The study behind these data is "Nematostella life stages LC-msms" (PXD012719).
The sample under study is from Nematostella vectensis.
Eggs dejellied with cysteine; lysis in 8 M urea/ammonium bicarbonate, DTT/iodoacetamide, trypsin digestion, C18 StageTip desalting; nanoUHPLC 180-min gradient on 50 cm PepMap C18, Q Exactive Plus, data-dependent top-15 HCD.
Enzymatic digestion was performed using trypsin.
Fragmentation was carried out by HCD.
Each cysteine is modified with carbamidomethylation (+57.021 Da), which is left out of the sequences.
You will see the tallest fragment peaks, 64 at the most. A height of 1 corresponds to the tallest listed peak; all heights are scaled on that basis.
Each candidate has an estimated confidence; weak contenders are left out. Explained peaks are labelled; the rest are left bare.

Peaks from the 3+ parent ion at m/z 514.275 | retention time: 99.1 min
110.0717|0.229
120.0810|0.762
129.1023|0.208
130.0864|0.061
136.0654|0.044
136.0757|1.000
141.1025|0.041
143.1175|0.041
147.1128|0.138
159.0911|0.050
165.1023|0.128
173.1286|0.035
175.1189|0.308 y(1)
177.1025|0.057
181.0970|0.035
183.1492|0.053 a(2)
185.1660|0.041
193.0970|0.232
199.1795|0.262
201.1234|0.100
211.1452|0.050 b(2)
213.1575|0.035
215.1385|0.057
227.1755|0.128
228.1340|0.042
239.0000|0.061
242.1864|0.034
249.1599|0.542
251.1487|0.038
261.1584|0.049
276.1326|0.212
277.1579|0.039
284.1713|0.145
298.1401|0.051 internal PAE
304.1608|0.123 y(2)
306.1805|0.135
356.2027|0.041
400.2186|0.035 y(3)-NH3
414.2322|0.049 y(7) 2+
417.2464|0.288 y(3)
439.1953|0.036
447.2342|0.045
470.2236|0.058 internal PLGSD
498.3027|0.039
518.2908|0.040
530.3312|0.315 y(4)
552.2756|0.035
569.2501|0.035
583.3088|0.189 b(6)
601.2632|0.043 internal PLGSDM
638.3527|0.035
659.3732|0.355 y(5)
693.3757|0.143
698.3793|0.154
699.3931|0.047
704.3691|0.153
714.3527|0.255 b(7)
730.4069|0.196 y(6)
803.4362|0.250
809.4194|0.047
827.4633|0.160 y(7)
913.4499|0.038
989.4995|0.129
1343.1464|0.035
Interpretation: IPLGSDMPAEIIER [almost certain]
PTMs: none | Monoisotopic mass: 1539.7967 Da | Intensity explained: 29% | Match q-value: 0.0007 | Protein match: UspA domain-containing protein (NEMVEDRAFT_v1g211421, A7SFD3) | Residues: 52-65 | Species: Nematostella vectensis | Measured neutral mass: 1539.803 Da | Order taken from the database: I1-P2, L3-D6